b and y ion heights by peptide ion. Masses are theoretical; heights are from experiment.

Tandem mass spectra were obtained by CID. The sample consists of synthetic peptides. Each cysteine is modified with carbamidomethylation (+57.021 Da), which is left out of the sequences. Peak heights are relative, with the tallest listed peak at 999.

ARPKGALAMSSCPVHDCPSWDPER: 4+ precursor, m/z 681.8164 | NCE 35
227.150 30 b4^2
228.146 80 b2
255.661 20 b5^2
255.829 20 b8^3
258.624 20 y4^2
291.180 20 b6^2
299.509 10 b9^3
304.162 10 y2
325.198 60 b3
328.520 20 b10^3
347.722 70 b7^2
351.664 20 y5^2
357.531 20 b11^3
383.240 110 b8^2
395.180 30 y6^2
401.214 669 y3
410.874 90 b12^3
433.512 20 y10^3
443.706 60 y7^2
448.760 210 b9^2
453.293 90 b4
466.535 30 y11^3
476.248 30 b14^3
492.276 90 b10^2
498.886 40 y12^3
510.315 60 b5
516.241 120 y4
521.934 80 b15^3
523.722 50 y8^2
535.792 90 b11^2
552.229 50 y13^3
560.277 190 b16^3
581.352 160 b6
610.251 110 y15^3
613.620 190 b17^3
615.808 260 b12^2
645.971 190 b18^3
649.765 669 y10^2
653.931 250 y16^3
664.334 739 b13^2
674.982 20 b19^3
694.436 100 b7
699.299 80 y11^2
702.321 130 y5
713.868 50 b14^2
715.305 40 y18^3
737.008 120 b20^3
738.984 110 y19^3
747.825 350 y12^2
757.991 60 y20^3
765.473 180 b8
775.350 729 b21^3
782.398 70 b15^2
789.353 70 y6
800.689 50 y21^3
827.840 310 y13^2
833.040 70 y22^3
839.911 80 b16^2
850.716 50 b23^3
871.357 539 y14^2
885.074 20 y23^3
886.405 250 y7
896.513 100 b9
914.872 999 y15^2
919.927 210 b17^2
968.453 20 b18^2
980.393 490 y16^2
983.545 30 b10
1011.969 60 b19^2
1015.911 310 y17^2
1046.436 100 y8
1070.578 20 b11
1072.453 20 y18^2
1105.009 20 b20^2
1107.972 40 y19^2
1136.483 10 y20^2
1161.463 80 y9
1162.522 60 b21^2
1298.522 30 y10

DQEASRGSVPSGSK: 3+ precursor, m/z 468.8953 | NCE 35
238.129 60 y5^2
244.093 140 b2
344.156 30 b6^2
373.135 50 b3
378.198 10 y4
416.183 20 b8^2
437.741 30 y9^2
444.173 20 b4
475.251 170 y5
481.257 90 y10^2
516.775 290 y11^2
574.320 10 y6
581.297 999 y12^2
718.373 20 y8
831.359 10 b8
930.428 10 b9

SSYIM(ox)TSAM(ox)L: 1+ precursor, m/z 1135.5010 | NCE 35
350.174 14 y3
437.206 28 y4
451.219 28 b4
538.254 295 y5
598.254 127 b5
685.290 563 y6
699.302 211 b6
786.334 169 b7
798.374 267 y7
857.371 520 b8
961.437 267 y8
1004.406 999 b9

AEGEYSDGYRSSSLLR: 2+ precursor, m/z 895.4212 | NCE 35
288.203 10 y2
387.151 20 b4
401.287 20 y3
488.319 30 y4
519.788 899 y9^2
550.214 20 b5
575.351 50 y5
577.302 30 y10^2
620.818 20 y11^2
662.383 170 y6
695.281 20 b13^2
702.349 210 y12^2
751.823 40 b14^2
752.273 100 b7
766.871 10 y13^2
795.381 999 y14^2
808.365 10 b15^2
859.903 30 y15^2
1038.569 220 y9
1128.459 50 b10
1215.491 20 b11
1302.523 20 b12
1389.555 10 b13
1502.639 30 b14
1615.724 110 b15